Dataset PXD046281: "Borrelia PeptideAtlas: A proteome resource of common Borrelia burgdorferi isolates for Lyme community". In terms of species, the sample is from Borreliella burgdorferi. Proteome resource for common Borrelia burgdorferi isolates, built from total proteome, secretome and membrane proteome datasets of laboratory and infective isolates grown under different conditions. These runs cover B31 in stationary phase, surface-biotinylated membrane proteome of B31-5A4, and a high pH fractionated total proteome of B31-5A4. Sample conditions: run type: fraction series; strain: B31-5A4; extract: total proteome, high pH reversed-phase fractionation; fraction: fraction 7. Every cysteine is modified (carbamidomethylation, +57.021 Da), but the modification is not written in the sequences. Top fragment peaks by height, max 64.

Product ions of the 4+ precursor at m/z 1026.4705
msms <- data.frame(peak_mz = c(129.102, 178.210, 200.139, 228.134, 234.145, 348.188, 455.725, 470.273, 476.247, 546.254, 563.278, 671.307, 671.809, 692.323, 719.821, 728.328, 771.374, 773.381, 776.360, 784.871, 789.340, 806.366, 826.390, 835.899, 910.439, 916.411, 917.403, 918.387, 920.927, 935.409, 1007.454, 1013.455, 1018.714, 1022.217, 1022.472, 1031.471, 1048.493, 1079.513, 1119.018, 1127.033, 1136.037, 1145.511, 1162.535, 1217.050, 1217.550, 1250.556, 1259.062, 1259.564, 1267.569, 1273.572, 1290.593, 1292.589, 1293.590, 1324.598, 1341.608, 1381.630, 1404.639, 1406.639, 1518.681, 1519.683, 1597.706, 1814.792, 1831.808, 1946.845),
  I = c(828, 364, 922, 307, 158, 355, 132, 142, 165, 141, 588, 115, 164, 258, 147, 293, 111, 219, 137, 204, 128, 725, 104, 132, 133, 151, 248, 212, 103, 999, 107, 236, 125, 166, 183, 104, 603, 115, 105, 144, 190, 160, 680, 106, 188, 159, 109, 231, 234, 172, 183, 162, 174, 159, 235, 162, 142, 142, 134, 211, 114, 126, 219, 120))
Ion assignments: 129.102 -> y1-H2O | 200.139 -> a2 | 228.134 -> b2 | 234.145 -> y2 | 348.188 -> y3 | 455.725 -> b8++ | 476.247 -> y4 | 546.254 -> y5-NH3 | 563.278 -> y5 | 671.307 -> b12++ | 671.809 -> b12++ iso1 | 692.323 -> y6 | 719.821 -> b13-NH3++ | 728.328 -> b13++ | 773.381 -> b7 | 776.360 -> b14-NH3++ | 784.871 -> b14++ | 789.340 -> y7-NH3 | 806.366 -> y7 | 826.390 -> b15-H2O++ | 910.439 -> b8 | 916.411 -> y16++ | 917.403 -> y8-H2O | 918.387 -> y8-NH3 | 920.927 -> b17++ | 935.409 -> y8 | 1031.471 -> y9-NH3 | 1048.493 -> y9 | 1127.033 -> b21-H2O++ | 1136.037 -> b21++ | 1145.511 -> y10-NH3 | 1162.535 -> y10 | 1217.050 -> y22++ | 1217.550 -> y22++ iso1 | 1259.062 -> y23-NH3++ | 1259.564 -> y23-NH3++ iso1 | 1267.569 -> y23++ | 1273.572 -> y11-NH3 | 1290.593 -> y11 | 1292.589 -> b24++ | 1341.608 -> b12 | 1404.639 -> y12 | 1406.639 -> b26++ | 1518.681 -> y13 | 1519.683 -> y13 iso1 | 1814.792 -> y16-NH3 | 1831.808 -> y16
ID: NLKN[Deamidated]TSNHTNSENLTGNSTKNPSENNQNLENESQNSK picked at isotope +1
P(correct): 85%
Alternative assignments: something unlisted - 15%
Modifications: deamidation on N4 | Backbone bonds with an ion: 21 of 36 | Observed mass: 4101.853 Da (M+1 peak)